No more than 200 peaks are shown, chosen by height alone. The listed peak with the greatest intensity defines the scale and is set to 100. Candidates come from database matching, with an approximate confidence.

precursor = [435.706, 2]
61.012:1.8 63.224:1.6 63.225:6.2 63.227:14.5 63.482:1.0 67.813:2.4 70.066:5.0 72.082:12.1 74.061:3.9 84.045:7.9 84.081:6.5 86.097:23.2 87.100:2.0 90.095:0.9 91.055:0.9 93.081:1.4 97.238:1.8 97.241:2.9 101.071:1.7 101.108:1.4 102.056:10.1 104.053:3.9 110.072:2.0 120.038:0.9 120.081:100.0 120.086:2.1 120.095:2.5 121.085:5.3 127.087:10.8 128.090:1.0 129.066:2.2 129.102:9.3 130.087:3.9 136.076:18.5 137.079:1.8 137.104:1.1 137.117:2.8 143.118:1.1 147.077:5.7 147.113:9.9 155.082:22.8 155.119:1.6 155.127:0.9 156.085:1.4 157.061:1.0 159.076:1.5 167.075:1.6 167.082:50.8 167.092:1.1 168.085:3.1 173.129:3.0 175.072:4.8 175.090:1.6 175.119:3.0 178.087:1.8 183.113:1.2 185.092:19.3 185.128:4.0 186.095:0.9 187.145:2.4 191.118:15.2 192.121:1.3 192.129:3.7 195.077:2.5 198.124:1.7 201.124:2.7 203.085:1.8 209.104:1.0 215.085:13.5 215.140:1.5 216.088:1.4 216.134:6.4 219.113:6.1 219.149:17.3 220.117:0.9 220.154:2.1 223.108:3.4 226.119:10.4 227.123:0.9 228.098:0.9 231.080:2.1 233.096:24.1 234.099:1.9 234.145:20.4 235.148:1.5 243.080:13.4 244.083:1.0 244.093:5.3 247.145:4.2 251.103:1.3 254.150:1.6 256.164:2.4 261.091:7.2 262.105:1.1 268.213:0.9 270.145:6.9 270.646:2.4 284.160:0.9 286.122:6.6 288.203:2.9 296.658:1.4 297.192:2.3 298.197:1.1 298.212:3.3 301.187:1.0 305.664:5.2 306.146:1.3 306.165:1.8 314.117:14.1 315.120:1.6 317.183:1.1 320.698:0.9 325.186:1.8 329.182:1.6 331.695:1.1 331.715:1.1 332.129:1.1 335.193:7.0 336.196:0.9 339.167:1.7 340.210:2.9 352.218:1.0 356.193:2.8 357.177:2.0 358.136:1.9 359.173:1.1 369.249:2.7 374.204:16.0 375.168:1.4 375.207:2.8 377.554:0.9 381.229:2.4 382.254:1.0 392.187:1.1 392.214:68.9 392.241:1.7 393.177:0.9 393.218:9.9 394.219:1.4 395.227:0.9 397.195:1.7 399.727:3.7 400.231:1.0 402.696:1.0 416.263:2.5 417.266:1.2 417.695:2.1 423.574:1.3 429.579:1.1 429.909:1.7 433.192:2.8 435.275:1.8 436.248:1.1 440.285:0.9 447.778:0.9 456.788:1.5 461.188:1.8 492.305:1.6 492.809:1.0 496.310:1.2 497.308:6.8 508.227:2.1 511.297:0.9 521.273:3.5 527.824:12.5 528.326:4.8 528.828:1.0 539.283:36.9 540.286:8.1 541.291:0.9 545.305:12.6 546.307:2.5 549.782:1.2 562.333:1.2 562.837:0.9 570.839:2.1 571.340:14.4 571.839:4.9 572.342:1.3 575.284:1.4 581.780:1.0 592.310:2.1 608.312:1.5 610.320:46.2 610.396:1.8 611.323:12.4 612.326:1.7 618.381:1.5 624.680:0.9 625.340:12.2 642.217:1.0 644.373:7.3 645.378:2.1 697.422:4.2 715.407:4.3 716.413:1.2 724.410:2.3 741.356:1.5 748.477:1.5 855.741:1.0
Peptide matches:
1. EMAFGTSK (confidence 0.99)
PTMs: none
Formula: C37H59N9O13S
Intensity explained: 50%
Bonds covered: 7 of 7
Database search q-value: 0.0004
Observed mass: 869.397 Da
Assigned peaks: 74.06 immonium T, 84.05 immonium E-H2O, 84.08 immonium K-NH3, 101.11 immonium K, 102.06 a1, 104.05 immonium M, 120.08 immonium F, 121.09 immonium F isotope, 129.10 y1-H2O, 130.09 y1-NH3, 147.11 y1, 159.08 int(GT), 175.09 int(MA-CO), 191.12 int(AF-CO), 192.12 int(AF-CO) isotope, 203.09 int(MA), 216.13 y2-H2O, 219.11 int(AF), 220.12 int(AF) isotope, 233.10 a2, 234.10 a2 isotope, 234.15 y2, 235.15 y2 isotope, 243.08 b2-H2O, 244.08 b2-H2O isotope, 261.09 b2, 270.15 y5++, 270.65 y5++ isotope, 296.66 y6-H2O++, 305.66 y6++, 306.15 int(FGT), 306.17 y6++ isotope, 314.12 b3-H2O, 315.12 b3-H2O isotope, 317.18 y3-H2O, 332.13 b3, 335.19 y3, 336.20 y3 isotope, 374.20 y4-H2O, 375.21 y4-H2O isotope, 392.21 y4, 393.18 int(FGTS), 393.22 y4 isotope, 394.22 y4 2nd isotope, 461.19 b4-H2O, 521.27 y5-H2O, 539.28 y5, 540.29 y5 isotope, 541.29 y5 2nd isotope, 592.31 y6-H2O, 610.32 y6, 611.32 y6 isotope, 612.33 y6 2nd isotope, 741.36 y7

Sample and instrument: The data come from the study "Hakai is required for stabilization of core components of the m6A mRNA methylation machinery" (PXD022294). This one is from Drosophila melanogaster. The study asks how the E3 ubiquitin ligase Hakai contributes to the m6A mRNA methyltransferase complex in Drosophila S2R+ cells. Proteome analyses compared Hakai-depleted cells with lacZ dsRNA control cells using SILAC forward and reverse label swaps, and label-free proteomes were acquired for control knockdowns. Sample details: strain: S2R+; material: cells; silac mix: Hakai knockdown (heavy) vs lacZ control knockdown (light), forward. The peptides come from proteins digested with trypsin. Mass spectrometer: Q Exactive Plus. Fragmentation method: HCD.